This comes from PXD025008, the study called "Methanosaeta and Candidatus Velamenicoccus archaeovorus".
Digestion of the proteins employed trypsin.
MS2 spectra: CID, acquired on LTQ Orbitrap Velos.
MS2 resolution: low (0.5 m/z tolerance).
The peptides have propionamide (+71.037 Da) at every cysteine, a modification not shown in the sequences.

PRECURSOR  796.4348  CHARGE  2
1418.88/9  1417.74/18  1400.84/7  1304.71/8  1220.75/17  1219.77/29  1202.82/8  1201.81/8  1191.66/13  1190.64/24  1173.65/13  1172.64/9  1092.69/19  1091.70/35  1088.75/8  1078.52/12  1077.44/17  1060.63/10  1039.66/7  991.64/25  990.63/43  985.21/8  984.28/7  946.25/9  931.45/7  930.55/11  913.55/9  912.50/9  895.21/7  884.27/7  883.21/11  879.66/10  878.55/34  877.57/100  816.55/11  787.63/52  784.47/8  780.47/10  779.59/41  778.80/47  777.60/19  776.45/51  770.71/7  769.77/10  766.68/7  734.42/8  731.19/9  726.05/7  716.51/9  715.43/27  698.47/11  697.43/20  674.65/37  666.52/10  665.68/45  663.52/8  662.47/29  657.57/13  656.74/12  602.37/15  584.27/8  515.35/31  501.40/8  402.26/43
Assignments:
mz,ion
402.26,y_3 +NLR
515.35,y_4 +I
662.47,y_5 +F
776.45,y_6 +N
877.57,y_7 +T
990.63,y_8 +L
1091.70,y_9 +T
1219.77,y_10 +Q
674.65,y_11^2 +Q
731.19,y_12^2 +L
501.40,b_4
602.37,b_5 +T
715.43,b_6 +L
816.55,b_7 +T
930.55,b_8 +N
1077.44,b_9 +F
1190.64,b_10 +I
1304.71,b_11 +N
1417.74,b_12 +L
1201.81,y_10-H2O
584.27,b_5-H2O
697.43,b_6-H2O
912.50,b_8-H2O
1060.63,b_9-NH3
1172.64,b_10-H2O
1173.65,b_10-NH3
1400.84,b_12-NH3
787.63,prec-H2O^2
663.52,y_5 iso1
698.47,b_6-H2O iso1
716.51,b_6 iso1
777.60,y_6 iso1
878.55,y_7 iso1
931.45,b_8 iso1
991.64,y_8 iso1
1078.52,b_9 iso1
1092.69,y_9 iso1
1191.66,b_10 iso1
1220.75,y_10 iso1
1418.88,b_12 iso1
Potential peptides:
* MLQQTLTNFINLR | 99%
Molecular formula: C70H118N20O20S | Theoretical neutral mass: 1590.8552 Da | Precursor error: -0.1 ppm | Explained intensity: 73% | Backbone bonds with an ion: 12 of 12 | Neutral mass: 1590.855 Da | Order not shown by the fragments: none